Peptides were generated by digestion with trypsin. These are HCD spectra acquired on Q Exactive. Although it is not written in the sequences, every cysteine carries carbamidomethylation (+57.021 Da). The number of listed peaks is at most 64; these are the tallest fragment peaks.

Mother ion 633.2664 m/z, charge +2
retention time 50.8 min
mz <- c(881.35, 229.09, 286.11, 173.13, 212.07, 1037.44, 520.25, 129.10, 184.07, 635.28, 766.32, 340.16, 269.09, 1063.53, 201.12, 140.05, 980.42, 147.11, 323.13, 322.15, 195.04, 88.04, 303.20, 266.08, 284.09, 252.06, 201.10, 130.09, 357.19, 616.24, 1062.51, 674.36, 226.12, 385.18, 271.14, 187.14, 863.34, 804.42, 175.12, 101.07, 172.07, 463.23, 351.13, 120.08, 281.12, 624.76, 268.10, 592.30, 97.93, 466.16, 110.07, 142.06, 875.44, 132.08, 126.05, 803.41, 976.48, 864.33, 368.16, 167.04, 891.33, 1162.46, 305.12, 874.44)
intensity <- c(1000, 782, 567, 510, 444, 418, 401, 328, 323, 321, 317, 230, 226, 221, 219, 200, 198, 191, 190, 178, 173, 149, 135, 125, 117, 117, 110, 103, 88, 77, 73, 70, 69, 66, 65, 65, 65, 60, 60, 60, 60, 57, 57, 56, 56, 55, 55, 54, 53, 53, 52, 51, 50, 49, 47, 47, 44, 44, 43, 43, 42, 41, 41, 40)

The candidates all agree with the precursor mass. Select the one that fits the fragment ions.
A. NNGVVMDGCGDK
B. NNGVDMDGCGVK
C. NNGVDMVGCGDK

B
Matched b and y ion counts: 7 for A, 12 for B and 9 for C.

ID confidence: firm
Annotated peaks: 147.11 -> y1, 303.20 -> y3, 463.23 -> y4, 520.25 -> y5, 635.28 -> y6, 766.32 -> y7, 881.35 -> y8, 980.42 -> y9, 1037.44 -> y10, 229.09 -> b2, 286.11 -> b3, 385.18 -> b4, 129.10 -> y1-H2O, 130.09 -> y1-NH3, 863.34 -> y8-H2O, 212.07 -> b2-NH3, 268.10 -> b3-H2O, 269.09 -> b3-NH3, 368.16 -> b4-NH3, 201.10 -> a2, 357.19 -> a4, 624.76 -> precursor-NH3++, 172.07 -> int. NG, 271.14 -> int. NGV, 88.04 -> Imm-D